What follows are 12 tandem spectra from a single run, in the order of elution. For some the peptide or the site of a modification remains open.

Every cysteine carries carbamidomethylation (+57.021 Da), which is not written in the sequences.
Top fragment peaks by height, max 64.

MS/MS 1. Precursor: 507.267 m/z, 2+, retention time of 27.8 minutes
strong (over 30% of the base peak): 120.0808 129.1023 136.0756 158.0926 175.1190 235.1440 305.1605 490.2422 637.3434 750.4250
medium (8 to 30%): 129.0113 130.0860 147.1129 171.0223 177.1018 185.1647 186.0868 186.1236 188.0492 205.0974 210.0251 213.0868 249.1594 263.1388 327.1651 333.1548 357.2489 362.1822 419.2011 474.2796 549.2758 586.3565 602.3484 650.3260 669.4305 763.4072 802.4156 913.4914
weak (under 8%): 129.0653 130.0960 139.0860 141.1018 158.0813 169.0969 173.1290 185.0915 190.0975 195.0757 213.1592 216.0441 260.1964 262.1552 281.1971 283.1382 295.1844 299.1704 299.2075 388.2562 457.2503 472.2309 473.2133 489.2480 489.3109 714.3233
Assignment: none found

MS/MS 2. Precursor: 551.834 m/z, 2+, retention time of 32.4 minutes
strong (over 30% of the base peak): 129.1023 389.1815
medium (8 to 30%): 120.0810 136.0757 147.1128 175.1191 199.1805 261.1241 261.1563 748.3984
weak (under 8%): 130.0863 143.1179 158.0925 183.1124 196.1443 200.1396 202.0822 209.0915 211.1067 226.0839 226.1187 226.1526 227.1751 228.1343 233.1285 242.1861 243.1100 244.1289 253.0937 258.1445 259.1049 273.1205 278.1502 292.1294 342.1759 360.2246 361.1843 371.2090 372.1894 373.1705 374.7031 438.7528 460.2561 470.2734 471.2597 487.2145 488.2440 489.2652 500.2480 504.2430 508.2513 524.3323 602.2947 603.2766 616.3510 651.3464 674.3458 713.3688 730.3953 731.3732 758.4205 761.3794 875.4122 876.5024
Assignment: LLKPYQVNK
Confidence: fairly high, 90%
Protein match: Ornithine carbamoyltransferase, catabolic (arcB, Q73P70)
Fragment matches:
129.1023 y1-18
130.0863 y1-17
136.0757 immonium Y
147.1128 y1
199.1805 a2
227.1751 b2
244.1289 y2-17
261.1563 y2
342.1759 int(QVN)
360.2246 y3
374.7031 y6^2
389.1815 int(PYQ)
438.7528 y7^2
470.2734 b8-17^2
471.2597 y4-17
602.2947 int(PYQVN)
651.3464 y5
731.3732 y6-17
748.3984 y6
876.5024 y7

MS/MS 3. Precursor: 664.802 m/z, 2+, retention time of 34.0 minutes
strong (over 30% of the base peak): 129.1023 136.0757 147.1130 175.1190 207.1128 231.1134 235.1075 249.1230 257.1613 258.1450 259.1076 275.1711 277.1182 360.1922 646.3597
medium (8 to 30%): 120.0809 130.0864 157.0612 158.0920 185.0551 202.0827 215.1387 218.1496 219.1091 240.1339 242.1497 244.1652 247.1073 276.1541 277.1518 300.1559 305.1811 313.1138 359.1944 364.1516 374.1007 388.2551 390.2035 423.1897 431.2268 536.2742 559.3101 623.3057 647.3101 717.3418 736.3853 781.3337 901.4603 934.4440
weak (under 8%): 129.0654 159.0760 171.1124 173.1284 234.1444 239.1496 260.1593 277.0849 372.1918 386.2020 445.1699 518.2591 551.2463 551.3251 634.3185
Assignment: AYEALTEM[Oxidation]EQK
Confidence: medium, 65%
Close rivals: other - very low, 35%
Fragment matches:
129.1023 y1-18
130.0864 y1-17
136.0757 immonium Y
147.1130 y1
207.1128 a2
235.1075 b2
257.1613 y2-18
258.1450 y2-17
275.1711 y2
364.1516 b3
386.2020 y3-18
551.2463 y4
717.3418 y6-64
781.3337 y6
901.4603 y8-64

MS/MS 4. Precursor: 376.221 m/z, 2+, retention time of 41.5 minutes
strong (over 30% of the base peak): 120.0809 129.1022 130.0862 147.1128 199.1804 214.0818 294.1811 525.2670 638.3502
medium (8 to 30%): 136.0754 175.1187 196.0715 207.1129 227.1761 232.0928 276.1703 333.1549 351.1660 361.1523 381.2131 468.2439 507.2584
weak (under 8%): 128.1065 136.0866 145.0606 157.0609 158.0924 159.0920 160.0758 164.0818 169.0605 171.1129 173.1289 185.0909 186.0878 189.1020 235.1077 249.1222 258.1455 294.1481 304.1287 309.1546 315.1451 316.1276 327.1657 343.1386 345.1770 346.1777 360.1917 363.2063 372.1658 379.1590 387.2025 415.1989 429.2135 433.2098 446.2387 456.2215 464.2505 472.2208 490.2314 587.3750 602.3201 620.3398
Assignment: LLGSSFK
Confidence: high, 98%
Protein match: Phenylalanine--tRNA ligase beta subunit (pheT, Q73LD8)
Fragment matches:
120.0809 immonium F
129.1022 y1-18
130.0862 y1-17
145.0606 int(GS)
147.1128 y1
171.1129 int(LG)
199.1804 a2
207.1129 int(SF-28)
214.0818 int(GSS-18)
227.1761 b2
232.0928 int(GSS)
235.1077 int(SF)
258.1455 int(LGS)
276.1703 y2-18
294.1811 y2
345.1770 int(LGSS)
363.2063 y3-18
379.1590 int(GSSF)
381.2131 y3
468.2439 y4
507.2584 y5-18
525.2670 y5
620.3398 y6-18
638.3502 y6

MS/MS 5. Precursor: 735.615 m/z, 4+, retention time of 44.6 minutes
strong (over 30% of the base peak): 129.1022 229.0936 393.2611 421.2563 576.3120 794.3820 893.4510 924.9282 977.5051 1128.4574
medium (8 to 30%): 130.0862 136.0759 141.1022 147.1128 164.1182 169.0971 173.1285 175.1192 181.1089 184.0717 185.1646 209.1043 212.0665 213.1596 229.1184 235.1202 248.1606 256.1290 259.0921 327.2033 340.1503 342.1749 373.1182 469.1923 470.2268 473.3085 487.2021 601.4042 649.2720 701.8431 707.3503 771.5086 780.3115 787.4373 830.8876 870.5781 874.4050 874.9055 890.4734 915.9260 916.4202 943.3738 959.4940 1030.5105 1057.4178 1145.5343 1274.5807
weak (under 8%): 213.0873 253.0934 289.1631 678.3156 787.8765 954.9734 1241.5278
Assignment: unassigned

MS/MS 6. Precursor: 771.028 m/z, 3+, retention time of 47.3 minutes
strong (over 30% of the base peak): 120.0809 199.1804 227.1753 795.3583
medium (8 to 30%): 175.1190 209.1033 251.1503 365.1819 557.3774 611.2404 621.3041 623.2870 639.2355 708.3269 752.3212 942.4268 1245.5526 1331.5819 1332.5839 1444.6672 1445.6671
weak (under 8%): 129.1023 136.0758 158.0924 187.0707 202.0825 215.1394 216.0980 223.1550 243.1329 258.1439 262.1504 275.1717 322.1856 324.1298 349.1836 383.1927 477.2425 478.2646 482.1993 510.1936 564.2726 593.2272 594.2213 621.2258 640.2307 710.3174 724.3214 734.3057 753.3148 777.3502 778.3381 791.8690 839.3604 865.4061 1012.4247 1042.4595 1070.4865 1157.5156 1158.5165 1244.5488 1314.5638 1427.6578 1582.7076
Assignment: unassigned

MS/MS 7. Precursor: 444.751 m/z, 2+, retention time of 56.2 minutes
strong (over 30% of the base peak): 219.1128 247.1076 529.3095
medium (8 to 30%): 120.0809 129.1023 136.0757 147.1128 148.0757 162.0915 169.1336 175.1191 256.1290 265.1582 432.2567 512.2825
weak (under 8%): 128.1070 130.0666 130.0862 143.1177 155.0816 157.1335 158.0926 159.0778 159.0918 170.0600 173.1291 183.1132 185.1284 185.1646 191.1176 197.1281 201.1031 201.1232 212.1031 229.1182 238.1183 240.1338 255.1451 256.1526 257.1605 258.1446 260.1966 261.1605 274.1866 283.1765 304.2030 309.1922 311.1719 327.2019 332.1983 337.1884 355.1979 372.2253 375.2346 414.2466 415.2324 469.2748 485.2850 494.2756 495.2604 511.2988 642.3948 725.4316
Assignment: no confident match

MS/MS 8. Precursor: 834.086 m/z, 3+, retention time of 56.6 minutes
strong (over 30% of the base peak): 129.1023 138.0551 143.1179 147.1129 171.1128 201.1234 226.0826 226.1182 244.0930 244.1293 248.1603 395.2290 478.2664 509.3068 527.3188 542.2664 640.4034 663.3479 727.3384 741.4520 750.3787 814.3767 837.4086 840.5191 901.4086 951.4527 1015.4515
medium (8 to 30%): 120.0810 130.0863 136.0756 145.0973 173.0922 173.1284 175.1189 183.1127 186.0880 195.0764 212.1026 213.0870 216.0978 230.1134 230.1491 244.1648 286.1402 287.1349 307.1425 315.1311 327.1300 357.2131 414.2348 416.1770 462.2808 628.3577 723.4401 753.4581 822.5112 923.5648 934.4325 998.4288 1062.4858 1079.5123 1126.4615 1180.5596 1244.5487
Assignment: not identified

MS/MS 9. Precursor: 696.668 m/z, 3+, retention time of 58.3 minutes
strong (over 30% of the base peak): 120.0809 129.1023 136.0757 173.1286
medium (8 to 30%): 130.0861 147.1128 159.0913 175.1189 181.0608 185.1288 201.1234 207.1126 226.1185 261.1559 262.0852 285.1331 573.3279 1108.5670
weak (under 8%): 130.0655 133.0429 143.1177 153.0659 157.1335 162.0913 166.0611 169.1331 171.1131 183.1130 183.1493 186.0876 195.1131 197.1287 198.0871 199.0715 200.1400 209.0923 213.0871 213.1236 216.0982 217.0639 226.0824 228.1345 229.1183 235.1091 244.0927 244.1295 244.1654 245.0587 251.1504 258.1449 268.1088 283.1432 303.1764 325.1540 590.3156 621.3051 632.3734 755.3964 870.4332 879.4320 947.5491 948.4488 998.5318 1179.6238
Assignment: M[Oxidation]NTYNAEHIKDLSFFNK
Confidence: fairly high, 90%
Protein match: HD domain protein (TDE_1256, Q73N99)
Fragment matches:
120.0809 immonium F
129.1023 y1-18
130.0861 y1-17
136.0757 immonium Y
147.1128 y1
198.0871 b2-64
244.1295 y2-17
245.0587 b2-17
261.1559 y2
262.0852 b2
870.4332 y7
998.5318 y8

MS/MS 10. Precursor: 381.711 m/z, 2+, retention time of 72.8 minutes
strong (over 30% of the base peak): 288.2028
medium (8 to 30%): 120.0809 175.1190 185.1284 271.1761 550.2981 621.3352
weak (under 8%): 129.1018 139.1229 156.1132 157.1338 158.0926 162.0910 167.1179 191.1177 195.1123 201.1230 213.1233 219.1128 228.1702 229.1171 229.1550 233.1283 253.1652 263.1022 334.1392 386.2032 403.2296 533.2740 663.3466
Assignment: no peptide assigned

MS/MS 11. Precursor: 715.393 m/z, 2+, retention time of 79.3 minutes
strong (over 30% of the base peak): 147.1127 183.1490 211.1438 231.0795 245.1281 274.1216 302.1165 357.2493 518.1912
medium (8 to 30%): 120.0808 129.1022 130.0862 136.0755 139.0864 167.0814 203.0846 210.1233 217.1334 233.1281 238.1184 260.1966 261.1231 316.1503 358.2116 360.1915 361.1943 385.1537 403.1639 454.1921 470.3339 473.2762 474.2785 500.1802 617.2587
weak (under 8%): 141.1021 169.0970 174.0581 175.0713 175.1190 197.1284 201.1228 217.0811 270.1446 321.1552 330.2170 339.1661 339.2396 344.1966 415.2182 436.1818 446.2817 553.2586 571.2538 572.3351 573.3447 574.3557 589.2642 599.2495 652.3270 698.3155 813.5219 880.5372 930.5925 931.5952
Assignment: unassigned

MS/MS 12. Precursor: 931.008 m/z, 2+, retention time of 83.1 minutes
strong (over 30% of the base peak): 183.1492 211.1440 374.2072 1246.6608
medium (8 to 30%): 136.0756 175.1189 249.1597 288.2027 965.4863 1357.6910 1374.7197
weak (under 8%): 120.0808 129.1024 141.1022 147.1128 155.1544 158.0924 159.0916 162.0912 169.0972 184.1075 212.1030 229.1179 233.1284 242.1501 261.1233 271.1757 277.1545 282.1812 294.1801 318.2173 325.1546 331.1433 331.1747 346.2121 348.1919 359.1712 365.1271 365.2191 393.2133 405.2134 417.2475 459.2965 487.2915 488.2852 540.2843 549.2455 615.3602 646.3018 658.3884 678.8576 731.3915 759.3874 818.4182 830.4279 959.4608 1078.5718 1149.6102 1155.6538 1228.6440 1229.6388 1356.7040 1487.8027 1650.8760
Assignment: no reliable match

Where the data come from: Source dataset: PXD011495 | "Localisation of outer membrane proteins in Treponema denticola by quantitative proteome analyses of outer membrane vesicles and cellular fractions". Source organism: Treponema denticola ATCC 35405. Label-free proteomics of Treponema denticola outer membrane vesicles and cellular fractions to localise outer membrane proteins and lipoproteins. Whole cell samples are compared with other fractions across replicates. Experimental condition: strain: ATCC 35405. Proteins were subjected to digestion with trypsin. Instrument | Q Exactive.